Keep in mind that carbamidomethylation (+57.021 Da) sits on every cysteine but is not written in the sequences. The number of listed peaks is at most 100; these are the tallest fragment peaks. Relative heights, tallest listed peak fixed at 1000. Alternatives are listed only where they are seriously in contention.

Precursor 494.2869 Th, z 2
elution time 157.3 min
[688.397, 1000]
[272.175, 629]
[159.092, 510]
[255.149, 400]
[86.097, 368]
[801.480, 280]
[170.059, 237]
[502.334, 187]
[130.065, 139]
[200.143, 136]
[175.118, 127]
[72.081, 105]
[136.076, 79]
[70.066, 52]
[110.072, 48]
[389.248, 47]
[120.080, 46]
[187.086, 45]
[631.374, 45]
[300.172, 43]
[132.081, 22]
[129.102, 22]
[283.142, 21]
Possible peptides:
#1 WLGELITR (99%)
Mods: none
Calculated mass: 986.5549 Da
Share of listed intensity explained: 71%
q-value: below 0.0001
From protein: DNA polymerase III subunit alpha (dnaEA, Q88MG5)
Residues: 1115-1122
Taxon: Pseudomonas putida
Order taken from the database: I6-T7
Ion assignments:
- imm(L/I), 86.10
- imm(W), 159.09
- y1, 175.12
- a2, 272.18
- b2, 300.17
- y3, 389.25
- y4, 502.33
- y5, 631.37
- y6, 688.40
- y7, 801.48

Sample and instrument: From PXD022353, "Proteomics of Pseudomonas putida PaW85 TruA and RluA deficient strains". The origin of the sample is Pseudomonas putida KT2440. Enzyme used for proteolysis: trypsin. For these measurements the instrument was LTQ Orbitrap XL.